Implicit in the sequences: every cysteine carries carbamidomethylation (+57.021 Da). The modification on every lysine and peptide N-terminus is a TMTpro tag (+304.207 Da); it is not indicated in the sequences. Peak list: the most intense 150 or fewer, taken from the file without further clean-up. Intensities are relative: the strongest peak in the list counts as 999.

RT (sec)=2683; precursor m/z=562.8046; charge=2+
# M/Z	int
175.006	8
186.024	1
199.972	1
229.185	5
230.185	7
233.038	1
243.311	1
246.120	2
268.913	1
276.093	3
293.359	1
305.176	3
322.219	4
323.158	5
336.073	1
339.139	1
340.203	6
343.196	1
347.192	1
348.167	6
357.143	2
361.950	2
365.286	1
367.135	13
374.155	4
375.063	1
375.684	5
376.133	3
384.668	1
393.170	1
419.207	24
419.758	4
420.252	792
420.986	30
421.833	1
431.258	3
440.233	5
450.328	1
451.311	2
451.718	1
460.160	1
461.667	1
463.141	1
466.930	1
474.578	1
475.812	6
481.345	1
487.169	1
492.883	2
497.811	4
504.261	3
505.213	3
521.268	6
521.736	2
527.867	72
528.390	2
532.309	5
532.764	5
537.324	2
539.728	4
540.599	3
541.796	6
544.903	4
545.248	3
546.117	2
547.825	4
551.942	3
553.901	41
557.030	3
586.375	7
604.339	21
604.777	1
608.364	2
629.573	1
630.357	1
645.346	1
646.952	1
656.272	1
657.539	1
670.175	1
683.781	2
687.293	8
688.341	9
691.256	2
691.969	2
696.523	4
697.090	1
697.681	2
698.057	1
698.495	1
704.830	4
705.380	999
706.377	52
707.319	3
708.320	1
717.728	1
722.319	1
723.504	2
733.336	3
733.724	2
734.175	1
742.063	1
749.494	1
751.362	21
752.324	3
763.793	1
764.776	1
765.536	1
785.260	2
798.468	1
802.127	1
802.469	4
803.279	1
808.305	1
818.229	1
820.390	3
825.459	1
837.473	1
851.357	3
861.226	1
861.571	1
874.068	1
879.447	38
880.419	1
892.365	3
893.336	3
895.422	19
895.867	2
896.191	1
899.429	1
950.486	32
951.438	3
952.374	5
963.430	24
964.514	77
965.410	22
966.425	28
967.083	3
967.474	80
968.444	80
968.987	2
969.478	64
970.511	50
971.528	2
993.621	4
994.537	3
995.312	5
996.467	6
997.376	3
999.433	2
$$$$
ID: DPSFQAR
Est. probability: 98%
Mods: only the fixed ones; Elemental formula: C43[13C]7H78N12[15N]2O15; Calculated mass: 1123.5947 Da; Precursor mass error: -0.0 ppm; Explained intensity: 67%; Backbone bonds with an ion: 4 of 6; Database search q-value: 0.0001; Measured neutral mass: 1123.595 Da; Stretches of unproven order: P2-S3, F4-Q5
Interpreted peaks: 705.380 = y6; 420.252 = b1; 604.339 = b3; 879.447 = b5; 950.486 = b6; 504.261 = y4-NH3; 688.341 = y6-NH3; 706.377 = y6+i

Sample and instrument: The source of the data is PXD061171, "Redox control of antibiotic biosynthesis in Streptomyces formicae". Sample source (organism): Streptomyces formicae. Sample conditions: material: whole-cell biomass; medium: SFM agar; time: 5 days growth. Proteins were subjected to digestion with trypsin. Fragment spectra were generated by CID and measured on Orbitrap Eclipse.